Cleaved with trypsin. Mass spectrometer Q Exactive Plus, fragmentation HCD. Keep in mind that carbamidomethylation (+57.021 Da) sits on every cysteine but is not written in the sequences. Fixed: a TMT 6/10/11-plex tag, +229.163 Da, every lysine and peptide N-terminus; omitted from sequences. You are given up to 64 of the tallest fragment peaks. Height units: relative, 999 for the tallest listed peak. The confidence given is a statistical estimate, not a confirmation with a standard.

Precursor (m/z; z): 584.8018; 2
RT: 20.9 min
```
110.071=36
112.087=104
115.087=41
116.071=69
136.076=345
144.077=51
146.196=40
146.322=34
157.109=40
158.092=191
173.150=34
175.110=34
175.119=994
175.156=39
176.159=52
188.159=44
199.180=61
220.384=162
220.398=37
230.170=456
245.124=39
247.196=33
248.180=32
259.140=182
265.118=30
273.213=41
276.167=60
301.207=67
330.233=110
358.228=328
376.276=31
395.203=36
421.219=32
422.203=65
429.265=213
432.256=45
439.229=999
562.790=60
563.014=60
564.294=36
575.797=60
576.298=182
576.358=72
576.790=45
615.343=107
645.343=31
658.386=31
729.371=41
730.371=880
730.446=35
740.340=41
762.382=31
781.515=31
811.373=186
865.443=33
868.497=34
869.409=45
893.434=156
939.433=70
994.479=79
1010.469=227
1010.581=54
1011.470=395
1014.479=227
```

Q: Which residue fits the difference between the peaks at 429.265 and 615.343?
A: Gap of 186.078 observed, consistent with residue mass 186.079 for tryptophan (W).

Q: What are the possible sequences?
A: QAWDYTR [confident]

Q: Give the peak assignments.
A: 112.087 Imm-R-17 | 136.076 Imm-Y | 157.109 y1-18 | 158.092 y1-17 | 175.119 y1 | 230.170 intact tag | 259.140 y2-17 | 265.118 int. YT | 276.167 y2 | 330.233 a1 | 358.228 b1 | 421.219 y3-18 | 422.203 y3-17 | 429.265 b2 | 439.229 y3 | 575.797 prec-18^2+ | 615.343 b3 | 730.371 b4 | 740.340 y5 | 811.373 y6 | 865.443 a5 | 893.434 b5 | 994.479 b6

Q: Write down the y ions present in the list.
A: y1, y2, y3, y5 and y6.

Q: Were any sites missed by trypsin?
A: No missed cleavages.

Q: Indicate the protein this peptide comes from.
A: DNA-binding response regulator (DQK91_18170, A0A6P1ZCJ0), residues 170 to 176.